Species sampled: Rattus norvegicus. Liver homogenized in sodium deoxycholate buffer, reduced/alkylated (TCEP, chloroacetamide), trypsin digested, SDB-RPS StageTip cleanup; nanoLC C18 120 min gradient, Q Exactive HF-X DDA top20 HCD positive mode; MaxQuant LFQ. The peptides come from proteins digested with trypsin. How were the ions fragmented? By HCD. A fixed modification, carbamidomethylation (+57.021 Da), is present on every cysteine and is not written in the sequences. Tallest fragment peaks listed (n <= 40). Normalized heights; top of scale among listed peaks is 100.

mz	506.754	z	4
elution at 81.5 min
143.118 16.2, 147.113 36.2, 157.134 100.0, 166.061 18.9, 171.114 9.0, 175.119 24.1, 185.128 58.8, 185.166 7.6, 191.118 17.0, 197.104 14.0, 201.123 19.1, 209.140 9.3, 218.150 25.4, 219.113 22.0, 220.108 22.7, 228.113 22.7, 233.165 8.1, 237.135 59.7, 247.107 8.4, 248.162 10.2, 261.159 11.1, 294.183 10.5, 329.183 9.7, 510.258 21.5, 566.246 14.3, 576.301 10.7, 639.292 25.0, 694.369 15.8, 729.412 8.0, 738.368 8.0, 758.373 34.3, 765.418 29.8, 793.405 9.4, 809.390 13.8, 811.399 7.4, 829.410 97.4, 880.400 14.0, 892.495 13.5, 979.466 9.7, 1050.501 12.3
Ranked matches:
- VHPN(+0.98)SVHICAVAVEYEAK 75%
Observed mass: 2022.987 Da
What each peak is: 147.113 y1; 201.123 y2-NH3; 209.140 a2; 218.150 y2; 237.135 b2; 329.183 y3-H2O; 510.258 y4; 639.292 y5; 738.368 y6